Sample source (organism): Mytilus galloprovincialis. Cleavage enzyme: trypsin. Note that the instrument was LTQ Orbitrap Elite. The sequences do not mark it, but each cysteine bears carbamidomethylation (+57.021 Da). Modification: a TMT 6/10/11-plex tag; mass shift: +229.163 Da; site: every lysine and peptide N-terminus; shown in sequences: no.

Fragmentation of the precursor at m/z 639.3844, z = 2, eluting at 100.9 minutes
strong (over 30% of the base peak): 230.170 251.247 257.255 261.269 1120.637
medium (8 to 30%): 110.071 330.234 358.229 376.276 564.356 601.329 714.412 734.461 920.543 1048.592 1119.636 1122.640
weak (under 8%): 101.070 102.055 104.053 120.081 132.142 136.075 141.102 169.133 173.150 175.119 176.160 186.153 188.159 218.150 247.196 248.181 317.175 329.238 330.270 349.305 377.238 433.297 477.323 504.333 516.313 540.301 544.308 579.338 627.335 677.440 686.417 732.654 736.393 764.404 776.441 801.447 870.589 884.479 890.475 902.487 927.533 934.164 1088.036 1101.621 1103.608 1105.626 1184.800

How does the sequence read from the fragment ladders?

The precursor has m/z 639.3844 and charge 2+, which gives a neutral mass of 1276.754 Da.

y series, reading in from the C-terminus, initial value water plus a proton (19.018):
y1 376.276: +357.258 = K(+229.16)
y2 477.323: +101.047 = T
y3 564.356: +87.033 = S
y4 677.440: +113.084 = L/I
y5 734.461: +57.021 = G
y6 920.543: +186.082 = W
What is left from the last y ion to MH+: 357.22 = Q with the terminal +229.16

b ions, from the N-terminus, starting at a proton (1.007):
b1 358.229: +357.222 = Q with the terminal +229.16
b2 544.308: +186.079 = W
b3 601.329: +57.021 = G
b4 714.412: +113.083 = L/I
b5 801.447: +87.035 = S
b6 902.487: +101.040 = T
How far from the last b ion to MH+ minus water? 357.26 = K(+229.16)

The assignment is QWGISTK, and calculation gives its mass as 1276.755 Da. The steps do not tell L from I, so the letters chosen there are not shown by the ladders.

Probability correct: 0.99
Marked peaks: 101.070 [imm(Q)]; 230.170 [whole tag]; 330.234 [a1]; 358.229 [b1]; 376.276 [y1]; 477.323 [y2]; 516.313 [a2]; 544.308 [b2]; 564.356 [y3]; 601.329 [b3]; 677.440 [y4]; 686.417 [a4]; 714.412 [b4]; 734.461 [y5]; 801.447 [b5]; 884.479 [b6-H2O]; 902.487 [b6]; 920.543 [y6]